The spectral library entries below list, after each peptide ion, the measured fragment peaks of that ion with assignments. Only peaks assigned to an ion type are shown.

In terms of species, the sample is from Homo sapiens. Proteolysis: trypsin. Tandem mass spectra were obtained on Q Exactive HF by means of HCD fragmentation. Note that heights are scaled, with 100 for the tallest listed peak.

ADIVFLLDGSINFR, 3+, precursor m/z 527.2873
	120.081 ... 46% imm. F
	158.092 ... 3% y1-NH3
	159.076 ... 14% a2
	173.128 ... 10% internal SI-CO
	175.119 ... 23% y1
	185.164 ... 12% internal IV-CO
	187.071 ... 14% b2
	199.180 ... 8% internal LL-CO
	201.123 ... 13% internal SI
	213.160 ... 14% internal IV
	219.149 ... 16% internal VF-CO
	227.175 ... 4% internal LL
	229.118 ... 13% internal DI
	233.165 ... 25% internal FL-CO
	247.144 ... 25% internal VF
	260.086 ... 4% internal DGS
	261.160 ... 20% internal FL
	272.161 ... 4% a3
	300.155 ... 50% b3
	305.161 ... 9% y2-NH3
	322.187 ... 12% y2
	328.186 ... 11% internal DIV
	342.203 ... 4% internal LLD
	360.229 ... 22% internal IVF
	371.228 ... 8% a4
	399.225 ... 23% b4
	419.202 ... 14% y3-NH3
	436.230 ... 63% y3
	475.254 ... 7% internal DIVF
	518.296 ... 10% a5
	546.293 ... 18% b5
	549.313 ... 39% y4
	636.347 ... 20% y5
	675.354 ... 10% y6-H2O
	676.346 ... 4% y6-NH3
	693.367 ... 100% y6
	790.384 ... 22% y7-H2O
	808.396 ... 98% y7
	903.467 ... 16% y8-H2O
	921.480 ... 36% y8
	1016.547 ... 4% y9-H2O
	1181.626 ... 3% y10
Probability correct: 99%

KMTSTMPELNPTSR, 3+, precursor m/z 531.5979
	175.119 ... 29% y1
	230.631 ... 8% y4^2
	363.198 ... 7% y3
	457.243 ... 10% y8^2
	460.252 ... 100% y4
	514.241 ... 11% y9-NH3^2
	549.270 ... 20% b5
	574.293 ... 43% y5
	680.313 ... 38% b6
	687.378 ... 28% y6
	816.432 ... 8% y7
	906.407 ... 33% b8
	913.479 ... 18% y8
Probability correct: 99%

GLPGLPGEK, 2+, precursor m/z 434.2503
	70.065 ... 33% imm. P
	84.044 ... 7% imm. E-H2O
	84.081 ... 23% imm. K-NH3
	86.096 ... 84% imm. L/I
	102.055 ... 4% imm. E
	129.102 ... 36% y1-H2O
	130.086 ... 18% y1-NH3
	143.118 ... 84% a2
	147.113 ... 36% y1
	171.113 ... 15% b2
	333.176 ... 17% y3
	349.197 ... 100% y7^2
	543.320 ... 5% y5
	551.279 ... 12% internal PGLPGE
	697.389 ... 40% y7
Probability correct: 95%